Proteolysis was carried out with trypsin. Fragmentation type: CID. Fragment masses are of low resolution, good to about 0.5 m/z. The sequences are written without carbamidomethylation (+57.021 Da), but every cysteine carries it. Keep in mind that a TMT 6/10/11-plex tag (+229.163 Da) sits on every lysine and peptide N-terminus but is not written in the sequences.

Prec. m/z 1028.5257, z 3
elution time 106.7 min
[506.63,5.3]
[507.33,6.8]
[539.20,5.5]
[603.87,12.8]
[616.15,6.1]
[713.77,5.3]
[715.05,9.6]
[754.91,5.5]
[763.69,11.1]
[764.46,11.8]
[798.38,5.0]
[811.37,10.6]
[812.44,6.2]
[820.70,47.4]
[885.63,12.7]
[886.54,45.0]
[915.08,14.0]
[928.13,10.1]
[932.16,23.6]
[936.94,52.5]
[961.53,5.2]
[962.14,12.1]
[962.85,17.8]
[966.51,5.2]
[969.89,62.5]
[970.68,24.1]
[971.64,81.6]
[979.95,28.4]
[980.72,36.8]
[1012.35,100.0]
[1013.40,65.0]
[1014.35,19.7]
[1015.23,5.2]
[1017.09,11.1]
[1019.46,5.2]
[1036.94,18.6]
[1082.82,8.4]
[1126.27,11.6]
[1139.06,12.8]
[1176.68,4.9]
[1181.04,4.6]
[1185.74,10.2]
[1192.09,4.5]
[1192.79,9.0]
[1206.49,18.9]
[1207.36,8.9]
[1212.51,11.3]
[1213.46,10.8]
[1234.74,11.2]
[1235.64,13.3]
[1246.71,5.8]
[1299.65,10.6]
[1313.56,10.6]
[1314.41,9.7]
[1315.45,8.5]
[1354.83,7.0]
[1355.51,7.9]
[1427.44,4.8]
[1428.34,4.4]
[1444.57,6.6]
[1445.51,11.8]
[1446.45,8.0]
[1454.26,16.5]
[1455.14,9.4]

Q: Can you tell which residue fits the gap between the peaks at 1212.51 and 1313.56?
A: Difference 101.05, in line with threonine (T) (residue mass 101.05).

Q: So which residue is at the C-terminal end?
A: It is arginine (R).

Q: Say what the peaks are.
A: y5 616.15, y9 1012.35, y9^2+ 506.63, y11 +SL 1212.51, y12 +T 1313.56, y13 +M 1444.57, b11^2+ 763.69, b12^2+ +L 820.70, b13^2+ +M 885.63, b14^2+ +T 936.94, b15^2+ +S 979.95, b16^2+ +L 1036.94, b20^2+ 1234.74, y6 or b4-17 715.05, b12-18^2+ or y7-17 811.37, y9 isotope 1013.40, y11 isotope 1213.46, y12 isotope 1314.41

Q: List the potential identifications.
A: RDACFTSLMNTLMTSLPSLVQQQGR (prob. 99%)

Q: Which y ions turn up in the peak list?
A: y5, y9, y11, y12 and y13.

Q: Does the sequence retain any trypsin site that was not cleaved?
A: Yes: after R1 (1 in all).

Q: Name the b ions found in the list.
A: b11, b12, b13, b14, b15, b16 and b20.

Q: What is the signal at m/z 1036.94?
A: m/z 1036.94 is b16^2+: the first 16 residues (RDACFTSLMNTLMTSL), charge 2+.